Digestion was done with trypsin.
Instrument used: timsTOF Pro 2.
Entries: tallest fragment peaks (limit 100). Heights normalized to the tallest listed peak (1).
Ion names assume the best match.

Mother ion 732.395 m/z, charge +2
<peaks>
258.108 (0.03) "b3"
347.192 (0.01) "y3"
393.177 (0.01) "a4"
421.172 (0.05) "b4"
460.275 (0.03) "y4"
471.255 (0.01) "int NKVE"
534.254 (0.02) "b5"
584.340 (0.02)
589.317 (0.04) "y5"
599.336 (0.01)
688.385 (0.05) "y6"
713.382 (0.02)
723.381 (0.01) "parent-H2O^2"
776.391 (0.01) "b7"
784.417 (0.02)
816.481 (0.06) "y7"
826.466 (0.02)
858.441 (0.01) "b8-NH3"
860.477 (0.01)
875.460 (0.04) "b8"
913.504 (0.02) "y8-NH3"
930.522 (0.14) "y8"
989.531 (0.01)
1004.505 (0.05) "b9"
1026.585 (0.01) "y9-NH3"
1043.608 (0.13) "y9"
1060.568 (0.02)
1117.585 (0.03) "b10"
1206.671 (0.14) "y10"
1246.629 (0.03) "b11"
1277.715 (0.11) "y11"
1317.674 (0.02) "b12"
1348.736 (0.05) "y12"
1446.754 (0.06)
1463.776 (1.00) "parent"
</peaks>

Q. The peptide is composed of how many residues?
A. 13 amino acid residues.

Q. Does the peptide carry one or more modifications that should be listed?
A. No, nothing to report.

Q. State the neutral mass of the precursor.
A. 1462.775 Da; that is (m/z − 1.00728) times 2.

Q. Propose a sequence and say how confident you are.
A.
1. DAAYLNKVELEAK (99%)

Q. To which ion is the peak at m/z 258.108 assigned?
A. Assignment for m/z 258.108: b3, i.e. the first 3 residues (DAA), charge 1+.

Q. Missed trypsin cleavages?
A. It contains 1, located after K7.